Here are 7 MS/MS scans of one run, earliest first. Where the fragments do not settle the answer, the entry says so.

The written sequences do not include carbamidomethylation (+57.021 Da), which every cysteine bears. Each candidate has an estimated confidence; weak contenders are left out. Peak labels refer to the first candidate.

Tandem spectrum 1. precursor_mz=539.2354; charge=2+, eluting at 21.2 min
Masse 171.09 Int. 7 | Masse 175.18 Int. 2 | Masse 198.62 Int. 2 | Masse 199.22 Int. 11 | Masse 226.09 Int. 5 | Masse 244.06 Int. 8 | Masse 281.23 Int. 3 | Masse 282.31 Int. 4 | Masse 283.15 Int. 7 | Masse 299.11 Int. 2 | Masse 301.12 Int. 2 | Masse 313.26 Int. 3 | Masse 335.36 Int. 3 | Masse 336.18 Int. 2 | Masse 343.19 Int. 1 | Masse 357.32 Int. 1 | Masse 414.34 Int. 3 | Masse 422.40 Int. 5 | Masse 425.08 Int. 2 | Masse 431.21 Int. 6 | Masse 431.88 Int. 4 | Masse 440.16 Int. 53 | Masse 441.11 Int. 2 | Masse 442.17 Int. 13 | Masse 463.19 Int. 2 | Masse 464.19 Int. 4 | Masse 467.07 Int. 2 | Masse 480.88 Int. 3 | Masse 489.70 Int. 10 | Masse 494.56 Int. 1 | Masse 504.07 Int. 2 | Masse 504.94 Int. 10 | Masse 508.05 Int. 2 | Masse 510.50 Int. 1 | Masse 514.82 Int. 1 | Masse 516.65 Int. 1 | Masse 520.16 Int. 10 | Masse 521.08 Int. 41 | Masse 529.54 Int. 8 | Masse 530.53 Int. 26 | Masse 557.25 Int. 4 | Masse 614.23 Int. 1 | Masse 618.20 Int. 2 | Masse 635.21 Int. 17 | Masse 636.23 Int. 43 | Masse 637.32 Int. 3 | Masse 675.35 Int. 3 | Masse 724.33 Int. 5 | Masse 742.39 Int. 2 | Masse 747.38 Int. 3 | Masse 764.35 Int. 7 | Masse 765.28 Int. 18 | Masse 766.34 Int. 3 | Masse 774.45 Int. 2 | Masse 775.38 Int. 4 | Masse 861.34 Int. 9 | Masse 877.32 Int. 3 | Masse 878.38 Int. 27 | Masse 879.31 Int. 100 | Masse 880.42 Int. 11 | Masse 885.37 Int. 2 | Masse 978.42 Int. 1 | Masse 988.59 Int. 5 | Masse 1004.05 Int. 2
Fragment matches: 171.09 (a2), 199.22 (b2), 313.26 (b3), 440.16 (y7++), 442.17 (b4), 464.19 (y3), 489.70 (y8++), 521.08 (y4), 530.53 (p-H2O++), 557.25 (b5), 614.23 (b6), 636.23 (y5), 637.32 (y5 iso1), 747.38 (y6-H2O), 765.28 (y6), 766.34 (y6 iso1), 861.34 (y7-H2O), 879.31 (y7), 880.42 (y7 iso1)
Likeliest peptide: VVNEN[Deamidated]GQ[Deamidated]CR
Confidence: 99%

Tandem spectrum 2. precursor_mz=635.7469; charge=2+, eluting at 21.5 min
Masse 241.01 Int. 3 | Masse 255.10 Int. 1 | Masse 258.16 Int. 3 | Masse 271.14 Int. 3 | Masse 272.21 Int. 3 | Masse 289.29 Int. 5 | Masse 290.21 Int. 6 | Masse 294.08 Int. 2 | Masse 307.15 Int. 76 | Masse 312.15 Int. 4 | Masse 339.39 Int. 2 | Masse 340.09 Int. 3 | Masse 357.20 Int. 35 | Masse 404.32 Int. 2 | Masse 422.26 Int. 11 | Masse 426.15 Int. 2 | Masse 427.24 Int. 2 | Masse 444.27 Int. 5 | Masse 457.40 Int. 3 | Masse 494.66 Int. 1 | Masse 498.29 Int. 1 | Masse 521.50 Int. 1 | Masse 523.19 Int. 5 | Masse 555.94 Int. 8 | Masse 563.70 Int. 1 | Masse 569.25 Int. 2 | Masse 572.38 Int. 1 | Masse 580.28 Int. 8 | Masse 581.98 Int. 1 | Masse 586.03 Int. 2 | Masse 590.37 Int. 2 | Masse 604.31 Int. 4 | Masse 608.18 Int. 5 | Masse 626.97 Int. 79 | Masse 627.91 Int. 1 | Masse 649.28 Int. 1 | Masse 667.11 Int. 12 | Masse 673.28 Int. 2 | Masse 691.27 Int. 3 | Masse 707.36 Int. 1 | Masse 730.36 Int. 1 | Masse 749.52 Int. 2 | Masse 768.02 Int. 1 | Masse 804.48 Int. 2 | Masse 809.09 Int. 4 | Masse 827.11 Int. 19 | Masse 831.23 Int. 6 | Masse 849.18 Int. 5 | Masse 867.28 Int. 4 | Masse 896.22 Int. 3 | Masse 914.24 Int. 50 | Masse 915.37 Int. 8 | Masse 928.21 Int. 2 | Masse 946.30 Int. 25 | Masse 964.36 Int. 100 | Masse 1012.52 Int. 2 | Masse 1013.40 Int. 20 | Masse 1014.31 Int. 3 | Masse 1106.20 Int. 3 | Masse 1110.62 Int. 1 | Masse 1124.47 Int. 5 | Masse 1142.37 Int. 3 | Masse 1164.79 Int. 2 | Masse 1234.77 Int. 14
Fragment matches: 258.16 (b2), 290.21 (y2-NH3), 307.15 (y2), 357.20 (b3), 422.26 (y3), 444.27 (b4), 523.19 (y4), 555.94 (y10++), 580.28 (y5), 604.31 (b5), 626.97 (p-H2O++), 667.11 (y6), 673.28 (b6-H2O), 691.27 (b6), 827.11 (y7), 831.23 (b8-H2O), 849.18 (b8), 896.22 (y8-H2O), 914.24 (y8), 915.37 (y8 iso1), 946.30 (b9-H2O), 964.36 (b9), 1013.40 (y9), 1014.31 (y9 iso1), 1124.47 (b10)
Likeliest peptide: CPVSCSGTN[Deamidated]CK
Confidence: 99%

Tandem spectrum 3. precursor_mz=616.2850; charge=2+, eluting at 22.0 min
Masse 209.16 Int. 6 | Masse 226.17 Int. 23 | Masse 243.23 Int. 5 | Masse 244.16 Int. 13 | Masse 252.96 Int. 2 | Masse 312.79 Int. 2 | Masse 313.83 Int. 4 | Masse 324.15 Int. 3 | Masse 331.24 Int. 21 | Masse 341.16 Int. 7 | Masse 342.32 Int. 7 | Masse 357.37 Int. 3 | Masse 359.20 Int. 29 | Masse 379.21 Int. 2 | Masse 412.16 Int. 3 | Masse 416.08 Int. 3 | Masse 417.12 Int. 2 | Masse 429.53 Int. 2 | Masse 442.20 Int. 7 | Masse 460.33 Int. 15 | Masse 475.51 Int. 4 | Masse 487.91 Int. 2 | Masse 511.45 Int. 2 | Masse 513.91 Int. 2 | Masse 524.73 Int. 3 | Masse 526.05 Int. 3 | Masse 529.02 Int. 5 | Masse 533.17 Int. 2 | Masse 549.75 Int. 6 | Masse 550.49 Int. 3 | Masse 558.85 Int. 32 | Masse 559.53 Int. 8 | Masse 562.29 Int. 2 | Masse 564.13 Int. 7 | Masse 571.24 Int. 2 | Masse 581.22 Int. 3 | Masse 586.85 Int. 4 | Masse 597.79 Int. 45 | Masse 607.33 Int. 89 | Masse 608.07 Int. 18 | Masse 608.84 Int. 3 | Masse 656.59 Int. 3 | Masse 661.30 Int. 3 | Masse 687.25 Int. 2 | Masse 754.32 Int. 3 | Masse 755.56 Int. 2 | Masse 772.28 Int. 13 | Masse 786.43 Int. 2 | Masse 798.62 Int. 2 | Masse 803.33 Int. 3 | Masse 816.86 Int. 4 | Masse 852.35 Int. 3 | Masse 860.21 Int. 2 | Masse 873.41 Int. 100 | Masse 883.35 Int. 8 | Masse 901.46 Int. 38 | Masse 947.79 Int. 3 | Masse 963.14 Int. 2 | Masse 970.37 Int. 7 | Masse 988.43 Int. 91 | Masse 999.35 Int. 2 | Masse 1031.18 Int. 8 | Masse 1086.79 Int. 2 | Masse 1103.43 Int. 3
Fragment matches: 226.17 (b2-H2O), 244.16 (b2), 331.24 (y3 or a3), 341.16 (b3-H2O), 359.20 (b3), 416.08 (b4), 460.33 (y4), 558.85 (y10++), 607.33 (p-H2O++), 608.07 (p-NH3++), 754.32 (b7-H2O), 772.28 (b7), 873.41 (y8), 883.35 (b8-H2O), 901.46 (b8), 988.43 (y9)
Likeliest peptide: DKN[Deamidated]GPCVEPSK
Confidence: 99%

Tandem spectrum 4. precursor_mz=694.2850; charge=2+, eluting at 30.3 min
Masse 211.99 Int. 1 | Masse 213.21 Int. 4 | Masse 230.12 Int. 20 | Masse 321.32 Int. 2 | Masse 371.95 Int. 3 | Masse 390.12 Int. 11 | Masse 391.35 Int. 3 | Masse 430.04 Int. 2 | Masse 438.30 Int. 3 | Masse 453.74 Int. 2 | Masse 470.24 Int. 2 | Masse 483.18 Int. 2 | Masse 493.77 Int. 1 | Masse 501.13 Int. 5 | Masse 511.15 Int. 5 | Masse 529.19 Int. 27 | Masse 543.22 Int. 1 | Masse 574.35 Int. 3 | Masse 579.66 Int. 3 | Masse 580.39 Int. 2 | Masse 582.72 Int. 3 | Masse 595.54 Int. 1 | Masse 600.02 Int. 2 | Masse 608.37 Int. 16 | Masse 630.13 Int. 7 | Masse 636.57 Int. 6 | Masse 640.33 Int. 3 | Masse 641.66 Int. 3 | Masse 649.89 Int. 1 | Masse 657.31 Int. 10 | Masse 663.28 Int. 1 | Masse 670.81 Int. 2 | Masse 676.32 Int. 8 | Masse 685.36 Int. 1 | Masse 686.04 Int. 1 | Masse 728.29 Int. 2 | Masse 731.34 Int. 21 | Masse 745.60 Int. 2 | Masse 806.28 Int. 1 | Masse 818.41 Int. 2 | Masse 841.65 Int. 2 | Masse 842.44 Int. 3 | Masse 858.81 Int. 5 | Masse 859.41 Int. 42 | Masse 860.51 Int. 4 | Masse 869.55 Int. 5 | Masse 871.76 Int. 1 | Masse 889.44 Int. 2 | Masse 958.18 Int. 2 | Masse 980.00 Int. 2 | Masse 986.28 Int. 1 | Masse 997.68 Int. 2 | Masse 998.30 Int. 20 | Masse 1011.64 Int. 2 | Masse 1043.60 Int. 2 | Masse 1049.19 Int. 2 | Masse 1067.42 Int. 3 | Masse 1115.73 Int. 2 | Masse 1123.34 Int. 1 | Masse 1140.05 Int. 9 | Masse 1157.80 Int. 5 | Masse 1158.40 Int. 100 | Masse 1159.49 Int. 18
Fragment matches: 213.21 (y2-NH3), 230.12 (y2), 390.12 (y3), 511.15 (b5-H2O), 529.19 (b5), 608.37 (y10++), 640.33 (b6-NH3), 657.31 (b6), 731.34 (y6), 842.44 (y7-NH3), 859.41 (y7), 860.51 (y7 iso1), 998.30 (b9), 1158.40 (b10), 1159.49 (b10 iso1)
Likeliest peptide: N[Deamidated]GPCVKPDECPN
Confidence: 99%

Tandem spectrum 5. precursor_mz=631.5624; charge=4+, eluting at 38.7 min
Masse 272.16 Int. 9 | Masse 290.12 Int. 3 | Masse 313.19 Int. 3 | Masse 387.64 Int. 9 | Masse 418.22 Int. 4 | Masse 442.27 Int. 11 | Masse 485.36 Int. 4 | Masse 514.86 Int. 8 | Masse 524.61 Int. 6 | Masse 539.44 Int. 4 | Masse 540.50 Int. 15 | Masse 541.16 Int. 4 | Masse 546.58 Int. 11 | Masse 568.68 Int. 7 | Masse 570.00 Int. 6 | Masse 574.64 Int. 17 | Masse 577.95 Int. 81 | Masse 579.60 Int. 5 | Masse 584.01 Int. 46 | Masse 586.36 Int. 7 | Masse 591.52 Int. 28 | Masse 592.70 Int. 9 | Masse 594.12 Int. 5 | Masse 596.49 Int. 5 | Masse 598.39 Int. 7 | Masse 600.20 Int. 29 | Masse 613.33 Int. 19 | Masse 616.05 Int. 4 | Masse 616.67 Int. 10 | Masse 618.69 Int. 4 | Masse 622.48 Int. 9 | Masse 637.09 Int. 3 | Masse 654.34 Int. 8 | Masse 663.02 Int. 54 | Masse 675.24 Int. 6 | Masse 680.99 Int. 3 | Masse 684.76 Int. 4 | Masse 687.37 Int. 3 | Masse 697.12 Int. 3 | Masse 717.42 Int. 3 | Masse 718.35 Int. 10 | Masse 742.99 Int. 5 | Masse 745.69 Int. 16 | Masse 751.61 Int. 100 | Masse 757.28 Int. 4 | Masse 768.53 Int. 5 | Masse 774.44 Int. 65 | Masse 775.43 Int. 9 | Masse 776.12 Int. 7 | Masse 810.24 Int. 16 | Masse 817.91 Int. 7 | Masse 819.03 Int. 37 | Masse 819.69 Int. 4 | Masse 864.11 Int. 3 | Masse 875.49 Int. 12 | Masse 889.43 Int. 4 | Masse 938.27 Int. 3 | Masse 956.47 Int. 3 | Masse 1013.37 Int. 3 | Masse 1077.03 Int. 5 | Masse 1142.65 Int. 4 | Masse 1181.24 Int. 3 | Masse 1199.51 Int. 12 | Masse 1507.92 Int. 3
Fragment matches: 272.16 (y2), 387.64 (y6++), 442.27 (b14+++), 485.36 (y4), 514.86 (b11++), 546.58 (b17+++), 584.01 (b18+++), 600.20 (y10++), 663.02 (b14++), 718.35 (b21+++), 745.69 (b22-H2O+++ or b22-NH3+++), 751.61 (b22+++), 757.28 (y6-NH3), 768.53 (b16++), 774.44 (y6), 775.43 (y6 iso1), 810.24 (b17-H2O++ or b17-NH3++), 819.03 (b17++), 875.49 (b18++), 1077.03 (b21++), 1199.51 (y10)
Likeliest peptide: KSKPAATGGN[Deamidated]DQPAPNTICENVPR
Confidence: 65%
Other candidates: KSKPAATGGNDQ[Deamidated]PAPNTICENVPR (5%); other (30%)

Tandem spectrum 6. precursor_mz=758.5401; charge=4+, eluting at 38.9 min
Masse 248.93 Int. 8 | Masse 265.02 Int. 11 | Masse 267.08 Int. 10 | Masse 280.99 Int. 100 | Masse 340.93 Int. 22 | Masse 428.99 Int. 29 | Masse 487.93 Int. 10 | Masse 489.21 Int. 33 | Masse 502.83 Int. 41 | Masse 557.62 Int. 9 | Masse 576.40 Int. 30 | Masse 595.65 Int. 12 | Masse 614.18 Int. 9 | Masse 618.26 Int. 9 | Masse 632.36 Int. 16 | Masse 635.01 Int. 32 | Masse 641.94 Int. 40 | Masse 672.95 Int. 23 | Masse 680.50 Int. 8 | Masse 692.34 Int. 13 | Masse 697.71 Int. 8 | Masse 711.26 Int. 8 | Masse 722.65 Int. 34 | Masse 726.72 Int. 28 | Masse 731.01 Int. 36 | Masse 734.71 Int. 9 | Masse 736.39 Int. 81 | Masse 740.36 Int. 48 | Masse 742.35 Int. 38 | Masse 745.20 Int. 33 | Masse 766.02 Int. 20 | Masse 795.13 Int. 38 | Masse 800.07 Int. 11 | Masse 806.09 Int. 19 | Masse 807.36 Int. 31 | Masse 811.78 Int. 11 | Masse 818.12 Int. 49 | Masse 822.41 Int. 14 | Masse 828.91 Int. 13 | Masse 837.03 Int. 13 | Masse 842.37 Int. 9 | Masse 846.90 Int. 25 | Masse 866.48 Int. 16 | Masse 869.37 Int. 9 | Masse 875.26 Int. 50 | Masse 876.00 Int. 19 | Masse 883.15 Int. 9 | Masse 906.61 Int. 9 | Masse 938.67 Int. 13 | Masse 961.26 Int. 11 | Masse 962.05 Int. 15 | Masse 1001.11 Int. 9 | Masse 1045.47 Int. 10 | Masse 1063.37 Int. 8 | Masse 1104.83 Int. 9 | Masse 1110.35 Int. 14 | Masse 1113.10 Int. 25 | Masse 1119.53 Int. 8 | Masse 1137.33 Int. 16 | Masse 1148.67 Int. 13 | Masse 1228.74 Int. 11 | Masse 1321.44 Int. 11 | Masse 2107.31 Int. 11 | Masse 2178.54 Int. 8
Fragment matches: 489.21 (y4), 576.40 (y5), 618.26 (b5-NH3), 635.01 (b5), 641.94 (b12++), 736.39 (y6), 795.13 (b6), 807.36 (y7), 818.12 (y15++), 846.90 (y16++), 866.48 (y17-H2O++), 875.26 (y17++), 906.61 (y8), 961.26 (y19++), 1063.37 (b21++), 1110.35 (b10), 1113.10 (b22++), 1137.33 (y10), 1148.67 (b23++), 1228.74 (b24++), 1321.44 (b13-H2O)
Likeliest peptide: QCSCVCSGGNN[Deamidated]GGGGNNNVCAVACSPGCR
Confidence: 55%
Other candidates: QCSCVCSGGNNGGGGNN[Deamidated]NVCAVACSPGCR (10%); QCSCVCSGGNNGGGGNNN[Deamidated]VCAVACSPGCR (10%); QCSCVCSGGNNGGGGN[Deamidated]NNVCAVACSPGCR (10%); other (15%)

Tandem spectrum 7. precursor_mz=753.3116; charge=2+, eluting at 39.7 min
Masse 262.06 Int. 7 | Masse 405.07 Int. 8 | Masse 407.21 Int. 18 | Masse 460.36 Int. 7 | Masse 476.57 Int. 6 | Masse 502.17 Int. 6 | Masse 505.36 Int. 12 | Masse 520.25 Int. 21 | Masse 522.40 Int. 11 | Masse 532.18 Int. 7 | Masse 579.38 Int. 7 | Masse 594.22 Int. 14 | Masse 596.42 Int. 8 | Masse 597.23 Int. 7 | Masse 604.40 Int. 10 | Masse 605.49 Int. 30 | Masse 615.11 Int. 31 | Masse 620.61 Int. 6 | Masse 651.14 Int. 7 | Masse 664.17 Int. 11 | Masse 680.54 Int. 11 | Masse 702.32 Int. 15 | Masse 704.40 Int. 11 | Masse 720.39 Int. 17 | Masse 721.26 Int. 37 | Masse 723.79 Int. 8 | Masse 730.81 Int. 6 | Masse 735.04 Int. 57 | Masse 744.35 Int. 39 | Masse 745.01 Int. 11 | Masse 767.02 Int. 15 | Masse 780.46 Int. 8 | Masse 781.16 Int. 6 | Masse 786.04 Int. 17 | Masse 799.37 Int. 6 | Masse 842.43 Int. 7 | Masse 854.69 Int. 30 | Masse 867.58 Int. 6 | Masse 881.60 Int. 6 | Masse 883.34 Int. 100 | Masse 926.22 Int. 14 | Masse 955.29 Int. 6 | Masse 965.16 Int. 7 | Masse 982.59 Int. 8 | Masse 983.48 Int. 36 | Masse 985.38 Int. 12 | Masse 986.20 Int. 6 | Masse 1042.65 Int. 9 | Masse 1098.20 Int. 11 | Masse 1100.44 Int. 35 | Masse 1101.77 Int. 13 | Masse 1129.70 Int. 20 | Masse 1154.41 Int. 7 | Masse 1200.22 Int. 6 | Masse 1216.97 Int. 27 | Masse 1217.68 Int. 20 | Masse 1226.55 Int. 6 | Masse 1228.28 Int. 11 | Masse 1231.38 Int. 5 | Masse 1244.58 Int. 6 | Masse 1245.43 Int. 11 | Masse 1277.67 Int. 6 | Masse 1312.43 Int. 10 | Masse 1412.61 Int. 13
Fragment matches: 262.06 (y2), 505.36 (b4-H2O), 594.22 (a5), 604.40 (b5-H2O), 664.17 (y6), 704.40 (y7-NH3), 721.26 (y7), 744.35 (p-H2O++), 842.43 (b7), 881.60 (b8-H2O), 983.48 (y9), 1217.68 (y11), 1226.55 (b11-H2O), 1244.58 (b11)
Likeliest peptide: CQSFVYGGCQGN[Deamidated]K
Confidence: 55%
Other candidates: CQSFVYGGCQ[Deamidated]GNK (10%); other (35%)

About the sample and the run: Sample source (organism): Nephila pilipes. Conditions of this sample: material: dragline silk. The peptides result from digestion with trypsin. Analysis was carried out on LTQ Orbitrap. MS2 resolution: low (0.5 m/z tolerance).